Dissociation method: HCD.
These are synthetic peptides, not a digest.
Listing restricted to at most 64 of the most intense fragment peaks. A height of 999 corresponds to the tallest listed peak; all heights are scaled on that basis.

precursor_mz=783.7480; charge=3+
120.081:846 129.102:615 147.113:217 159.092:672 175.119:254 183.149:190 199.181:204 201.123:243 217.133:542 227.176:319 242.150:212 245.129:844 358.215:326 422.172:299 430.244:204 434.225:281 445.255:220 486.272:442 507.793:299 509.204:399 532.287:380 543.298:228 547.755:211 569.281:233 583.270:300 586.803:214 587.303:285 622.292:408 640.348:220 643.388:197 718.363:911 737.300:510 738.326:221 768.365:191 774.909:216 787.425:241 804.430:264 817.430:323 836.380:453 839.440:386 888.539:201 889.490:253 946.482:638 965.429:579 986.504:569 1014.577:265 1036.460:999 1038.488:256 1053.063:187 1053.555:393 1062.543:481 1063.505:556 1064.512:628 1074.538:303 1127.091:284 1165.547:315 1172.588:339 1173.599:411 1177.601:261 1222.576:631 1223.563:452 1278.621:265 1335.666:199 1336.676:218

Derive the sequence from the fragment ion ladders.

In neutral form, the 3+ precursor at m/z 783.7480 has a mass of 2348.222 Da.

y fragments, read from the C-terminus, starting with one water and one proton (19.018):
y1 147.113: +128.095 = K
y3 422.172: +275.059 = possibly C(+57.02) + D (order not shown)
y4 509.204: +87.032 = S
y5 622.292: +113.088 = L/I
y6 737.300: +115.008 = D
y7 836.380: +99.080 = V
y8 965.429: +129.049 = E
y9 1036.460: +71.031 = A
y11 1222.576: +186.116 = possibly S + V (order not shown)
y12 1335.666: +113.090 = L/I
The last y ion falls 1013.56 short of MH+, which corresponds to a gap, left open

Start at 1.007 (a proton) and follow the b series from the N-terminus:
b2 245.129: +244.122 = possibly F + P, or L/I + M (order not shown)
b3 358.215: +113.086 = L/I
b4 486.272: +128.057 = Q
b5 543.298: +57.026 = G
b6 640.348: +97.050 = P
b7 787.425: +147.077 = F
b9 1014.577: +227.152 = possibly A + R, or K + V (order not shown)

Reading, N- to C-terminus: [244.122]LQGPF[227.152]L[186.116]AEVDLS[275.059]K (unresolved stretches are given as masses). Mass does not tell L from I, so L stands for either.

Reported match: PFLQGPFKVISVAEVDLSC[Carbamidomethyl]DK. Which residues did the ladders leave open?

244.122 = PF (calculated 244.121)
227.152 = KV (calculated 227.163)
186.116 = SV (calculated 186.100)
275.059 = C[Carbamidomethyl]D (calculated 275.058)
Calculated mass 2348.209 Da; observed 2348.222 Da.

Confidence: 99%
Ions assigned: 120.08 -> imm F | 129.10 -> y1-H2O | 147.11 -> y1 | 217.13 -> a2 | 245.13 -> b2 | 358.22 -> b3 | 422.17 -> y3 | 430.24 -> int GPFK | 486.27 -> b4 | 507.79 -> b9²⁺ | 509.20 -> y4 | 543.30 -> b5 | 622.29 -> y5 | 640.35 -> b6 | 737.30 -> y6 | 787.43 -> b7 | 836.38 -> y7 | 965.43 -> y8 | 1014.58 -> b9 | 1036.46 -> y9 | 1053.06 -> y19²⁺ | 1053.56 -> y19²⁺+i | 1222.58 -> y11 | 1335.67 -> y12 | 1336.68 -> y12+i
Looks chimeric with: RSLPGVNDFWLGINDMVTEGK [z=3] - 434.23 -> y4 | 839.44 -> b8 | 986.50 -> b9 | 1172.59 -> b10